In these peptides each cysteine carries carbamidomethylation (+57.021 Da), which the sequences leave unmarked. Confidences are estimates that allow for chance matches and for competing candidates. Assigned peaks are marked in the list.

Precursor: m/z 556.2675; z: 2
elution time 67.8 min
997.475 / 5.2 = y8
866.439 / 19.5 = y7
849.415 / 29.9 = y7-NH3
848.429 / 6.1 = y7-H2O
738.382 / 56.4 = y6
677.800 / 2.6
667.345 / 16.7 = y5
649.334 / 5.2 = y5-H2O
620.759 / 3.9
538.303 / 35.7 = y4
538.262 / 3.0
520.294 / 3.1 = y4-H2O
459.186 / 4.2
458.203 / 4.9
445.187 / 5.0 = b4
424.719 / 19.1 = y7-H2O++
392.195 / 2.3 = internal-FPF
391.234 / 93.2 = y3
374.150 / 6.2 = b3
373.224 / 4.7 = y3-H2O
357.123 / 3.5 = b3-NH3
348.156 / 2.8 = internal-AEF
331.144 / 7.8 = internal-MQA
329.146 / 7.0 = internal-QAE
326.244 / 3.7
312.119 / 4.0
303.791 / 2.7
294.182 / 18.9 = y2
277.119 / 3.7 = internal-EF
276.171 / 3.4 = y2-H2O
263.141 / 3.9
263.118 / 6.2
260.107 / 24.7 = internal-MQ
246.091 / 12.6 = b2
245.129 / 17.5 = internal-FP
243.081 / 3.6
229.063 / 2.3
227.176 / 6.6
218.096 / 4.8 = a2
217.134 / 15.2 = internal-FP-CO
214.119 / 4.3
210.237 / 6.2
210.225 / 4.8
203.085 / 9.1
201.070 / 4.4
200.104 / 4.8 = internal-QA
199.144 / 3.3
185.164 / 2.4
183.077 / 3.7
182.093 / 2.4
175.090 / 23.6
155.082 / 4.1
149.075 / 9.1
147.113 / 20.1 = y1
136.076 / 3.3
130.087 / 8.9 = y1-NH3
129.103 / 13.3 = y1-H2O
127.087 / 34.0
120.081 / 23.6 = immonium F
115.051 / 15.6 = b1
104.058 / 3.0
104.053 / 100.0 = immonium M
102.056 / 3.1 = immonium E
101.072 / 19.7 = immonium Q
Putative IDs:
* (+43.01)-AMQAEFPFK (85%)
Backbone bonds with an ion: 8 of 8 | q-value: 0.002 | Measured neutral mass: 1110.520 Da

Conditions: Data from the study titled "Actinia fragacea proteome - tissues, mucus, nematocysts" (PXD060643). Sample species: Actinia fragacea. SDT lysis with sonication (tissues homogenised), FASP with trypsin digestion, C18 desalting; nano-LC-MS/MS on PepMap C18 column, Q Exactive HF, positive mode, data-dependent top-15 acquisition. Sample details: extract: SDT buffer protein extract, trypsin digest. Enzymatic digestion was performed using trypsin. Instrument = Q Exactive HF; fragmentation = HCD.